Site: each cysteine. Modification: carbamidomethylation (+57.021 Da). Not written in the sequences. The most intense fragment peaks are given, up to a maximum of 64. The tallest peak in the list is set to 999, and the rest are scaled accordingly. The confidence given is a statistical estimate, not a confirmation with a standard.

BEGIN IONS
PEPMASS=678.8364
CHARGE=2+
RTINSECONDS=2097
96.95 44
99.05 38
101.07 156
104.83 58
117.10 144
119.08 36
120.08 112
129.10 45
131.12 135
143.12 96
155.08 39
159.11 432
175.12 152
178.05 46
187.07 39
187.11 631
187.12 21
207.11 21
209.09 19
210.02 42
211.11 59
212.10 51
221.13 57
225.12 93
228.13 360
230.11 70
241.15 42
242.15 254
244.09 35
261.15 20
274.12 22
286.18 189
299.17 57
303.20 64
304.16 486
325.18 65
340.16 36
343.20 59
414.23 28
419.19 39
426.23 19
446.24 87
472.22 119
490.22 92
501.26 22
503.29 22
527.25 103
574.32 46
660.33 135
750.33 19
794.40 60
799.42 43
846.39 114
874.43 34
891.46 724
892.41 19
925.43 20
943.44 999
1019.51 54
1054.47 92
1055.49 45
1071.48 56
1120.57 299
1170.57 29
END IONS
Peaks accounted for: y1 (175.12), y2 (304.16), y3 (419.19), y4 (490.22), y6 (660.33), y8 (846.39), y9 (943.44), y9^2 (472.22), y11 (1170.57), b2 (187.11), b3 (286.18), b4 (414.23), y9-H2O (925.43), y10-NH3 (1054.47), y10-H2O^2 (527.25), a2 (159.11), internal-PG (155.08), internal-GE (187.07), internal-VQ (228.13), internal-GIA (242.15), internal-GEG (244.09), internal-VQP (325.18), Imm-Q (101.07)
Sequence: SVVQPGEGIADER
Reliability: 99%
Chemical formula: C56H93N17O22 | Monoisotopic mass: 1355.6681 Da | Precursor error: -7.3 ppm | Intensity explained: 60% | Bond coverage: 9 of 12 | Order taken from the database: S1-V2, G6-E7, G8-I9

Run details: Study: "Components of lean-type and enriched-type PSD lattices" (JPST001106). Synaptic plasma membrane treated with octylglucoside; chloroform/methanol precipitation; MPEX PTS-soluble and insoluble fractions; reduction, alkylation, trypsin digestion; C18 cleanup; Easy nLC1000 with Q Exactive Plus; Mascot search against rat SwissProt. Digestion of the proteins employed trypsin. How were the ions fragmented? By HCD.